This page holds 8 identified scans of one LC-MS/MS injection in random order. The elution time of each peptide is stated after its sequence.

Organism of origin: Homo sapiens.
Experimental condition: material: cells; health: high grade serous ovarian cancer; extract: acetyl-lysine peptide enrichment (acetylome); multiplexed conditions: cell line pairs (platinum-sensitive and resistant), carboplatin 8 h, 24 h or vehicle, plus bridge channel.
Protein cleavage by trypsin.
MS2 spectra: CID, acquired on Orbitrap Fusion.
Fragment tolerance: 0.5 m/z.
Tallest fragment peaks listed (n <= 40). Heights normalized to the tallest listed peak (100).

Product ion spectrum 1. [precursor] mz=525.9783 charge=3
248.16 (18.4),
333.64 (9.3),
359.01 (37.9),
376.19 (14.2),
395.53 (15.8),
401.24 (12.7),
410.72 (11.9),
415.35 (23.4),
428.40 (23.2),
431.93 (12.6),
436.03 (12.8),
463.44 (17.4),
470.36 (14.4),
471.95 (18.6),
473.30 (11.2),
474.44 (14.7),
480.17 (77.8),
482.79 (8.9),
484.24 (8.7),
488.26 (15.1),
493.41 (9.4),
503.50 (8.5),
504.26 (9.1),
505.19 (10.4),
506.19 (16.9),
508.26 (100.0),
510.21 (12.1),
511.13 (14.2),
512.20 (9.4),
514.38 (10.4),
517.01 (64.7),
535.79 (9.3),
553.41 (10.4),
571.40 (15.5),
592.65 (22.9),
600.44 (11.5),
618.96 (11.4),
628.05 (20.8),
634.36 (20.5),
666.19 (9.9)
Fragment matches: 506.19 (y(4)), 634.36 (y(5)), 553.41 (b(3)), 415.35 (b(5) 2+), 471.95 (b(6) 2+), 535.79 (b(7) 2+), 571.40 (b(8) 2+), 628.05 (b(9) 2+)
Peptide call: (tmt)-HSVIYIQAIFR
Chance of being right: 99%
Could also be: none close
RT (min): 89.9

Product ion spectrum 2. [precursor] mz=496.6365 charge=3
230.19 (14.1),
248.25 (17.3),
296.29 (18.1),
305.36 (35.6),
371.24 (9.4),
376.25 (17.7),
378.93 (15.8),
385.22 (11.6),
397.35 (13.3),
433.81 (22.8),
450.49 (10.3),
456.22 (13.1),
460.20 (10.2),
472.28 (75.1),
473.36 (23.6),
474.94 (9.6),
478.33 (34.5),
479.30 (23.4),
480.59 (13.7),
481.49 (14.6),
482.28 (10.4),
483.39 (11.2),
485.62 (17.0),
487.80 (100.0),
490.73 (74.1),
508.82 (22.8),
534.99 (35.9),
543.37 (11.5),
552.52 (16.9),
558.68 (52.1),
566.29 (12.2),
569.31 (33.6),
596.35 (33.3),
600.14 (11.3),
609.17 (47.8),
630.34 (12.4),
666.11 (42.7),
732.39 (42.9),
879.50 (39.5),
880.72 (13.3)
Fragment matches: 385.22 (y(3)), 472.28 (y(4)), 305.36 (y(5) 2+), 378.93 (y(6) 2+), 460.20 (y(7) 2+), 456.22 (b(2)), 569.31 (b(3)), 732.39 (b(4)), 879.50 (b(5)), 508.82 (b(6) 2+), 552.52 (b(7) 2+), 296.29 (y(5)-H2O 2+), 543.37 (b(7)-H2O 2+), 609.17 (y(5) or b(8) 2+), 490.73 (p-H2O 3+), 473.36 (y(4) 13C)
Peptide call: (tmt)-LLLYFHSIPR
Chance of being right: 99%
Could also be: none close
RT (min): 100.2

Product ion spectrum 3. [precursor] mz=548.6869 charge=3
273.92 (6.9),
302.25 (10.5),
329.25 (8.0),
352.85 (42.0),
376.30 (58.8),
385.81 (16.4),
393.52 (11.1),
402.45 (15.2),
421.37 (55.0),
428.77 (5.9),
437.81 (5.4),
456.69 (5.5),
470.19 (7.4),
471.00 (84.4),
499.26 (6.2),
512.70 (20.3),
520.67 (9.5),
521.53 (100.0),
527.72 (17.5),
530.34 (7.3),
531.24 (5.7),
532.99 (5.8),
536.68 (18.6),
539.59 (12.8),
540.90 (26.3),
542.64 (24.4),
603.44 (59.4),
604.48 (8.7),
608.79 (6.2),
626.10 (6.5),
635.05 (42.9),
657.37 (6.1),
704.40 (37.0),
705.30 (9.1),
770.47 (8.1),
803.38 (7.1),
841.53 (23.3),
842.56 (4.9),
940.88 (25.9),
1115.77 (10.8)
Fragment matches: 376.30 (y(1)), 273.92 (y(2) 2+), 603.44 (y(3)), 302.25 (y(3) 2+), 704.40 (y(4)), 352.85 (y(4) 2+), 803.38 (y(5)), 402.45 (y(5) 2+), 437.81 (y(6) 2+), 329.25 (b(1)), 657.37 (b(4)), 770.47 (b(5)), 385.81 (b(5) 2+), 841.53 (b(6)), 421.37 (b(6) 2+), 471.00 (b(7) 2+), 521.53 (b(8) 2+), 635.05 (b(10) 2+), 428.77 (y(6)-H2O 2+), 540.90 (b(9)-H2O 2+), 626.10 (b(10)-H2O 2+), 604.48 (y(3) 13C), 705.30 (y(4) 13C), 842.56 (b(6) 13C)
Peptide call: (tmt)-VSQLLAVTGK(ac)K(tmt)
Chance of being right: 99%
Could also be: none close
RT (min): 94.1

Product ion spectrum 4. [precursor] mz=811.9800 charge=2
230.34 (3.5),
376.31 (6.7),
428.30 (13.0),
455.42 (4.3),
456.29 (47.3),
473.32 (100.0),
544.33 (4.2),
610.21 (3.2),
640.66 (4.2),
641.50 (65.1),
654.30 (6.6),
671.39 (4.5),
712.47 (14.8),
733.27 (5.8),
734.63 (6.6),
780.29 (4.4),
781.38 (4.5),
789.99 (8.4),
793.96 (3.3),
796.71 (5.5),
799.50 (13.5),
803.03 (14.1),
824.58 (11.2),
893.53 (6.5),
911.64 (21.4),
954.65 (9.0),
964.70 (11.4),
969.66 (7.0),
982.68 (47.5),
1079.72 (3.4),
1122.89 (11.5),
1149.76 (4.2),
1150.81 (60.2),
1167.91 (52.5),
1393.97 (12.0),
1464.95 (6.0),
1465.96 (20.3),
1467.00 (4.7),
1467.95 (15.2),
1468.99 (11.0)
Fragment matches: 376.31 (y(1)), 473.32 (y(2)), 544.33 (y(3)), 641.50 (y(4)), 712.47 (y(5)), 799.50 (y(6)), 969.66 (y(7)), 1167.91 (y(9)), 456.29 (b(2)), 654.30 (b(4)), 824.58 (b(5)), 911.64 (b(6)), 982.68 (b(7)), 1079.72 (b(8)), 1150.81 (b(9)), 455.42 (y(2)-H2O), 781.38 (y(6)-H2O), 1149.76 (y(9)-H2O), 893.53 (b(6)-H2O), 964.70 (b(7)-H2O), 428.30 (a(2)), 954.65 (a(7)), 803.03 (p-H2O 2+)
Peptide call: (tmt)-PEPTK(ac)SAPAPK(tmt)
Chance of being right: 99%
Could also be: none close
RT (min): 39.9

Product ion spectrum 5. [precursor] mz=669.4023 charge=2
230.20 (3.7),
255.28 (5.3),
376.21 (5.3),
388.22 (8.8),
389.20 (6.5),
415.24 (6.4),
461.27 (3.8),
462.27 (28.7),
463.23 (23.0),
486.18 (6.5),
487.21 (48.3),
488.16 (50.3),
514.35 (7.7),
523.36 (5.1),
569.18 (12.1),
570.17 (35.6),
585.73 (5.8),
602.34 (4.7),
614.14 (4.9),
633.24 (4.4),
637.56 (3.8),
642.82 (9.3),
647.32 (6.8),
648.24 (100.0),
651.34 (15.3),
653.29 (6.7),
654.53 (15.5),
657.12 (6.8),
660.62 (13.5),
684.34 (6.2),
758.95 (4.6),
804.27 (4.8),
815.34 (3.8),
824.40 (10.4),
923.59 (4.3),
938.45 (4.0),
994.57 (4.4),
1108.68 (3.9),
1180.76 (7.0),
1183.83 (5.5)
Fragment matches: 376.21 (y(1)), 523.36 (y(2)), 654.53 (y(3)), 824.40 (y(4)), 923.59 (y(5)), 462.27 (y(5) 2+), 994.57 (y(6)), 415.24 (b(2)), 514.35 (b(3)), 684.34 (b(4)), 815.34 (b(5)), 486.18 (a(3)), 660.62 (p-H2O 2+)
Peptide call: (tmt)-NAVK(ac)MFK(tmt)
Chance of being right: 99%
Could also be: none close
RT (min): 64.3

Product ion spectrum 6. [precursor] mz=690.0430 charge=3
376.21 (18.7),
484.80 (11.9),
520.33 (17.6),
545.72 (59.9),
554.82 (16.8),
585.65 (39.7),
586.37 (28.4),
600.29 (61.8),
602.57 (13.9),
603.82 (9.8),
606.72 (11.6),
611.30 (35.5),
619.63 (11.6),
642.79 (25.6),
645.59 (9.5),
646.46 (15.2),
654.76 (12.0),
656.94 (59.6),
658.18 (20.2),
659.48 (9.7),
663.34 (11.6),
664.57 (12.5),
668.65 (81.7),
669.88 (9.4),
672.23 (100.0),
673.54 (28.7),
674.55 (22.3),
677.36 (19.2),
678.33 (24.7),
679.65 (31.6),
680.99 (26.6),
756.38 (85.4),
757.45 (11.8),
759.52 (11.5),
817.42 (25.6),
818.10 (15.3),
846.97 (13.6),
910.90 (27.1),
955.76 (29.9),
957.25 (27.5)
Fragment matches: 376.21 (y(1)), 659.48 (y(3)), 756.38 (y(4)), 619.63 (y(8) 2+), 677.36 (y(9) 2+), 484.80 (b(6) 2+), 520.33 (b(7) 2+), 600.29 (b(8) 2+), 656.94 (b(9) 2+), 846.97 (b(12) 2+), 757.45 (y(4) 13C)
Peptide call: (tmt)-DLEEDHAC(cam)IPIK(ac)K(tmt)
Chance of being right: 99%
Could also be: none close
RT (min): 65.6

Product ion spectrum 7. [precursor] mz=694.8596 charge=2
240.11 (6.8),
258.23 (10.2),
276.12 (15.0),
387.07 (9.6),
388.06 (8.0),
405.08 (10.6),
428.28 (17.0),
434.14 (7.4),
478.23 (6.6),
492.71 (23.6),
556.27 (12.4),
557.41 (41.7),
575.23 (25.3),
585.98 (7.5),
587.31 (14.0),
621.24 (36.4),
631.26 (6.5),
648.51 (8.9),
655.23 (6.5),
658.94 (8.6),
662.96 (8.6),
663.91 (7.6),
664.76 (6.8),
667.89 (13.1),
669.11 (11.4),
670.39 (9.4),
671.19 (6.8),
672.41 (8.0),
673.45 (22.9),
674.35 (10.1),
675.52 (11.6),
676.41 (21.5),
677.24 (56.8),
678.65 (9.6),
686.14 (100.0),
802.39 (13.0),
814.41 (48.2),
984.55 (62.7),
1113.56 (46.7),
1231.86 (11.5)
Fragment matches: 276.12 (y(2)), 405.08 (y(3)), 575.23 (y(4)), 802.39 (y(6)), 587.31 (b(3)), 814.41 (b(5)), 984.55 (b(6)), 492.71 (b(6) 2+), 1113.56 (b(7)), 557.41 (b(7) 2+), 621.24 (b(8) 2+), 387.07 (y(3)-H2O), 686.14 (p-H2O 2+)
Peptide call: (tmt)-EEVVQK(ac)EQE
Chance of being right: 99%
Could also be: none close
RT (min): 34.1

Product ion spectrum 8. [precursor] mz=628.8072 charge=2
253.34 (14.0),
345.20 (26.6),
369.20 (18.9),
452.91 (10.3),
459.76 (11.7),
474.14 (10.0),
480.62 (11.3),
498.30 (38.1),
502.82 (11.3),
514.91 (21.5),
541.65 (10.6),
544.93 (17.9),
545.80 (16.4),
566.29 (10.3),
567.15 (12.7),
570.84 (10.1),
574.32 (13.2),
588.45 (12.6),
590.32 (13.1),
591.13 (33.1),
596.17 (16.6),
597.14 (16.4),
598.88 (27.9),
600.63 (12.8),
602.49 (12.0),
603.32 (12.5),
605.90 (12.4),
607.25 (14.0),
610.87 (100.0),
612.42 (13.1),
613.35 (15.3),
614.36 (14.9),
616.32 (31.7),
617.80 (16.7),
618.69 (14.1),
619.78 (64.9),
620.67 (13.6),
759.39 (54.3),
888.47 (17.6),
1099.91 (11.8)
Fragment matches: 369.20 (y(3)), 498.30 (y(4)), 613.35 (y(5)), 345.20 (b(1)), 474.14 (b(2)), 759.39 (b(4)), 888.47 (b(5)), 616.32 (a(3)), 619.78 (p-H2O 2+)
Peptide call: (tmt)-DEK(ac)DEHGR
Chance of being right: 99%
Could also be: none close
RT (min): 9.2